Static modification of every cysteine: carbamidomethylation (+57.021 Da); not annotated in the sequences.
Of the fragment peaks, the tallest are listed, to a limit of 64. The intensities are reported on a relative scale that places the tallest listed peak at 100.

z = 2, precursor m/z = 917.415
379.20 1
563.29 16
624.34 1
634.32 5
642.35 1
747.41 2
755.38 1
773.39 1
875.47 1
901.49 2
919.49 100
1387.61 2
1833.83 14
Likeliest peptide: VAEFPHGYGSCDEIPR 60%
Measured neutral mass: 1832.815 Da
Peak identities: {"1387.61": "y12", "1833.83": "parent"}

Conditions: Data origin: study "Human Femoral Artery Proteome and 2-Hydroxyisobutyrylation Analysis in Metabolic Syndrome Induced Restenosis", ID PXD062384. The sample is from Homo sapiens. Peptides were produced with trypsin as the protease. The experiment used timsTOF Pro as its mass spectrometer. Multiply charged fragments may be listed at their singly charged m/z, since the data were charge-deconvoluted.